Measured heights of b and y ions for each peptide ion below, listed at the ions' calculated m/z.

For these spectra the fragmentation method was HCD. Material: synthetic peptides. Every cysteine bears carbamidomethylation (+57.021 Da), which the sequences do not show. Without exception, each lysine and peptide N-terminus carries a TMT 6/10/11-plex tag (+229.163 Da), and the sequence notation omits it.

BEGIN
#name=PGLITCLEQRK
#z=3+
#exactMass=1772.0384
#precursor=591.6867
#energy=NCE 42
#mass/charge	abundance %	assignment
330.721	62	y3^2
376.276	90	y1
384.244	31	b2
497.328	100	b3
531.800	4	y6^2
582.324	10	y7^2
610.413	43	b4
638.866	8	y8^2
660.435	16	y3
695.408	8	y9^2
699.392	5	b10^2
711.460	29	b5
723.919	11	y10^2
789.478	7	y4
871.491	22	b6
902.562	6	y5
984.575	7	b7
1062.593	8	y6
1113.618	8	b8
1163.640	20	y7
1241.676	4	b9
1276.724	11	y8
1446.830	9	y10
END

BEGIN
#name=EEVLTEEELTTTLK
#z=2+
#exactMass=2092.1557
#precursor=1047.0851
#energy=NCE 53
#mass/charge	abundance %	assignment
359.213	80	b1
376.276	16	y1
488.255	100	b2
489.360	4	y2
587.324	27	b3
590.407	1	y3
700.408	11	b4
801.456	4	b5
930.498	3	b6
1059.541	1	b7
END

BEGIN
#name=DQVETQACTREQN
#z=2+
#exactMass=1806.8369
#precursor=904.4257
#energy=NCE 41
#mass/charge	abundance %	assignment
133.061	6	y1
261.119	3	y2
345.197	100	b1
473.256	86	b2
546.263	5	y4
572.324	41	b3
647.311	7	y5
701.367	57	b4
709.848	10	b10^2
802.414	25	b5
807.341	7	y6
838.399	11	b12^2
878.378	9	y7
930.473	25	b6
1001.510	19	b7
1006.437	5	y8
1107.485	14	y9
1161.541	4	b8
1236.527	8	y10
1335.596	4	y11
1463.654	5	y12
END

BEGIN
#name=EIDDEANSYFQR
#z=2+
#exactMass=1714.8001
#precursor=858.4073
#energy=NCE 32
#mass/charge	abundance %	assignment
175.119	63	y1
303.178	11	y2
359.213	94	b1
450.246	12	y3
472.297	29	b2
587.324	99	b3
613.309	9	y4
700.341	15	y5
702.351	97	b4
814.384	17	y6
831.393	51	b5
885.421	42	y7
902.430	39	b6
1014.464	100	y8
1016.473	30	b7
1103.505	45	b8
1129.491	98	y9
1244.518	45	y10
1266.569	30	b9
1357.602	61	y11
1413.637	21	b10
END

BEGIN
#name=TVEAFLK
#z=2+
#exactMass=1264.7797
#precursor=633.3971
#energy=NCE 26
#mass/charge	abundance %	assignment
331.218	55	b1
376.276	75	y1
430.286	54	b2
489.360	46	y2
559.329	100	b3
630.366	54	b4
636.428	54	y3
707.465	84	y4
777.434	48	b5
836.508	57	y5
890.518	44	b6
935.576	56	y6
END

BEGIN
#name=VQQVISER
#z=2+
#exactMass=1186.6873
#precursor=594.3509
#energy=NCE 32
#mass/charge	abundance %	assignment
175.119	100	y1
304.162	6	y2
329.239	36	b1
391.194	9	y3
457.297	16	b2
504.278	14	y4
603.346	11	y5
684.424	76	b4
731.405	21	y6
797.508	53	b5
859.463	71	y7
884.540	31	b6
1013.583	53	b7
END

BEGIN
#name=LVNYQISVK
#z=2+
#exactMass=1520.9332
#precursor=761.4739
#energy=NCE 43
#mass/charge	abundance %	assignment
343.254	100	b1
376.276	63	y1
442.323	41	b2
475.344	18	y2
556.366	50	b3
562.376	45	y3
675.460	21	y4
719.429	25	b4
803.519	9	y5
847.488	34	b5
960.572	11	b6
966.582	6	y6
1047.604	7	b7
1080.625	8	y7
1146.672	1	b8
1179.693	4	y8
END

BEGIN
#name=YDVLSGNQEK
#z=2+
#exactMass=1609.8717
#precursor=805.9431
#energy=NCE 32
#mass/charge	abundance %	assignment
376.276	48	y1
393.234	20	b1
505.318	18	y2
508.260	100	b2
607.329	43	b3
633.377	15	y3
720.413	37	b4
804.441	25	y5
807.445	17	b5
864.466	8	b6
891.473	47	y6
978.509	12	b7
1004.557	32	y7
1103.626	31	y8
1106.568	11	b8
1218.653	20	y9
1235.611	13	b9
END

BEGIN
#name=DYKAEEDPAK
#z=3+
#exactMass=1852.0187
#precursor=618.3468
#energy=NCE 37
#mass/charge	abundance %	assignment
272.686	3	y3^2
345.197	10	b1
376.276	14	y1
433.263	5	b3^2
447.313	5	y2
468.781	4	b4^2
508.260	3	b2
533.303	12	b5^2
544.366	77	y3
597.824	10	b6^2
655.337	100	b7^2
659.393	4	y4
673.390	2	y8^2
703.864	2	b8^2
739.382	3	b9^2
754.922	9	y9^2
788.435	4	y5
917.478	2	y6
988.515	3	y7
1065.598	1	b5
1309.668	7	b7
END